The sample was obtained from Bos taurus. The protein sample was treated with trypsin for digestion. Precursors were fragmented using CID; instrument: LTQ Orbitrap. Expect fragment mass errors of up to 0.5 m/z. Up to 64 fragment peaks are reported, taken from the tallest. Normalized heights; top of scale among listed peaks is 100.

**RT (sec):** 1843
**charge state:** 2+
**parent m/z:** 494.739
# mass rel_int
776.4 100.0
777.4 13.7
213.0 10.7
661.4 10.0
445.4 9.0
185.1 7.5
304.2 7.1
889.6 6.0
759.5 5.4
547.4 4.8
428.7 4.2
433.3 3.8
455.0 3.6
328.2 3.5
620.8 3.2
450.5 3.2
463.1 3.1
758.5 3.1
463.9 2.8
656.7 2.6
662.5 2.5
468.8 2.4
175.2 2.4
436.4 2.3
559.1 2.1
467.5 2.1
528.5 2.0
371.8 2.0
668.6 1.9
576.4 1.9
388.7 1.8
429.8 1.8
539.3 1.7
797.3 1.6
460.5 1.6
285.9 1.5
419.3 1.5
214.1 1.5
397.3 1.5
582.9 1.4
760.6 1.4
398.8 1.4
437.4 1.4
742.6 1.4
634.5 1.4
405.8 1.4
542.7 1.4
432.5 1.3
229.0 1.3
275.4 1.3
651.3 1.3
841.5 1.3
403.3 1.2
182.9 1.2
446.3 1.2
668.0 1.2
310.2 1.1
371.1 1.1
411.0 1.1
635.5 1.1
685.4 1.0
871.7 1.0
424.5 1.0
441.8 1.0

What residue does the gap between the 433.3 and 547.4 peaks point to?
Measured gap 114.1 versus residue mass 114.0: a match to asparagine (N).

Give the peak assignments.
y1+ 175.2
y2+ 304.2
y3+ 433.3
y4+ 547.4
y5+ 661.4
y6+ 776.4
y7+ 889.6
y7++ 445.4
b2+ 213.0
b3+ 328.2
y6-H2O+ 758.5
y6-NH3+ 759.5
a2+ 185.1
y5+ 13C 662.5
y6-NH3+ 13C 760.6
y6+ 13C 777.4

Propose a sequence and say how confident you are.
VLDNNEER, probability 99%